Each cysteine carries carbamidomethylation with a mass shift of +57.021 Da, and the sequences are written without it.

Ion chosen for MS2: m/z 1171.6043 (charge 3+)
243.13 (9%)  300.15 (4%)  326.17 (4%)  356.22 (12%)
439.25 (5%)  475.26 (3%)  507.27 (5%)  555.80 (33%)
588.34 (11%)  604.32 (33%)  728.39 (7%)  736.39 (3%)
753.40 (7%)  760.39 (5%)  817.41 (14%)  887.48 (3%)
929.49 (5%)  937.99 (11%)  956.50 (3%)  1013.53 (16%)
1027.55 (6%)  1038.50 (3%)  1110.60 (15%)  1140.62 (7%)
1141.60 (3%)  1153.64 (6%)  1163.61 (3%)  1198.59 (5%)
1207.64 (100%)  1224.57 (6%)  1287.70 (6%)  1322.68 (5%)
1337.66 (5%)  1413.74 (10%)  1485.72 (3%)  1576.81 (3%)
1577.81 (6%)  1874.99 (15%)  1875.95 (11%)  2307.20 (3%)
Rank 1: TKADQAILDALFGTVGAQGGLYDPPPVGGDIQATR (probable, 90%)
PTMs: none | Theoretical neutral mass: 3511.7947 Da | Backbone bonds with an ion: 15 of 34 | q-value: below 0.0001
Matched peaks:
300.15,int(LDA)
475.26,y4
507.27,y10^2+
555.80,y11^2+
588.34,y5
604.32,y12^2+
728.39,b7
760.39,y7
817.41,y8
929.49,b19^2+
956.50,b9
1013.53,y10
1027.55,b10
1110.60,y11
1140.62,b11
1207.64,y12
1287.70,b12
1322.68,y13
1485.72,y14

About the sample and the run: The sample comes from Phaeodactylum tricornutum. Cleaved with trypsin. Acquired on Q Exactive Plus.